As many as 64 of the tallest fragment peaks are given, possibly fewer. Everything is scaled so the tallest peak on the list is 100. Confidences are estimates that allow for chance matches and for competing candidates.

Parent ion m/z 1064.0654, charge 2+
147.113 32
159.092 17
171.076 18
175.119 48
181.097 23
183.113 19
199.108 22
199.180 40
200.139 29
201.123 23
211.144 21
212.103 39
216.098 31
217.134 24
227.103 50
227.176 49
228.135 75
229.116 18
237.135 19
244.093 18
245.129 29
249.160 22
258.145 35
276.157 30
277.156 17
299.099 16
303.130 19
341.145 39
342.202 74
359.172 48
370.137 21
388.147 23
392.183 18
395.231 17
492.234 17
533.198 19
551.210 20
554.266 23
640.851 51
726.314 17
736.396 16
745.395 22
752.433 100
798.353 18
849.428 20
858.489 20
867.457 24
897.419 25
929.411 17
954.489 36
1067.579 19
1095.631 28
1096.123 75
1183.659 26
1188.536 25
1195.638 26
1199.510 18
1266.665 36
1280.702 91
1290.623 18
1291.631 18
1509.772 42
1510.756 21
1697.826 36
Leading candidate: LLDLYGWAQLSDTYVTLR (0.99)
PTMs: none | Elemental formula: C99H151N23O29 | Monoisotopic mass: 2126.1048 Da | Share of listed intensity explained: 27% | Species: Felis catus | Observed mass: 2126.116 Da | Order taken from the database: L4-Y5, G6-W7, T13-L17
Identified fragments:
  159.092 W immonium
  175.119 y1
  199.180 a2
  227.176 b2
  342.202 b3
  392.183 internal DLY
  752.433 y6
  867.457 y7
  954.489 y8
  1067.579 y9
  1195.638 y10
  1266.665 y11
  1509.772 y13

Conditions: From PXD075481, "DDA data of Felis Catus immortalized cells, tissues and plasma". Species: Felis catus. Sample details: material: brain tissue; health: healthy. Cleavage enzyme: trypsin. The peptide ions were fragmented by HCD; the mass spectrometer was Q Exactive HF.